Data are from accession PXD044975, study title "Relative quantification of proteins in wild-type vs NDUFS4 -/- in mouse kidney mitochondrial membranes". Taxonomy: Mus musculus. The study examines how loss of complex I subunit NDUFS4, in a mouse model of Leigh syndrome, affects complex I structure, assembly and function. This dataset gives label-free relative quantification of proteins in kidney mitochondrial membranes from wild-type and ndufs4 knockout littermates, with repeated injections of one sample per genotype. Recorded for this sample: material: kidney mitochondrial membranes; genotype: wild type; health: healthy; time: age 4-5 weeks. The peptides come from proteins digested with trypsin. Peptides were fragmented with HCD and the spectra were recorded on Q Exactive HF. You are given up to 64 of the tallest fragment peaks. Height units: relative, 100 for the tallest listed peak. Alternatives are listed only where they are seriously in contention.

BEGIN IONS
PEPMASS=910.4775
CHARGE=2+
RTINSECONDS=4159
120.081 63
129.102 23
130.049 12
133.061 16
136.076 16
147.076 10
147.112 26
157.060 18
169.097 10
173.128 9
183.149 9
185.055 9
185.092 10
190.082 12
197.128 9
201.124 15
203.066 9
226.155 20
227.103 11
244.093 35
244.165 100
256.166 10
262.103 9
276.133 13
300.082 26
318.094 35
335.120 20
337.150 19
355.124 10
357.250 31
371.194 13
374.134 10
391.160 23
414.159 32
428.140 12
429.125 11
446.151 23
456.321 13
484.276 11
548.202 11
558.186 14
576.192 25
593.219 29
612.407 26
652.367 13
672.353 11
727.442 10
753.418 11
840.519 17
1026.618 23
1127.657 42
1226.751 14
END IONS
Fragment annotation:
ion	m/z
y1+	147.112
y2+	244.165
y3+	357.250
y4+	456.321
y6+	612.407
y7+	727.442
y8+	840.519
y11+	1127.657
y1-H2O+	129.102
y2-H2O+	226.155
b2-NH3+	227.103
internal GVV	256.166
internal DGVV	371.194
Sequence: KDNTSM[Oxidation]STVIDGVVLPK 0.99
Elemental formula: C77H134N20O28S; Theoretical neutral mass: 1818.9397 Da; Precursor error: +0.4 ppm; Backbone bonds with an ion: 8 of 16; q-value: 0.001; From protein: Carboxylic ester hydrolase (Ces1b, D3Z5G7); Residues: 315-331; Protein's organism: Mus musculus; Residues the ladder does not order: K1-M6, S7-V9, G12-V13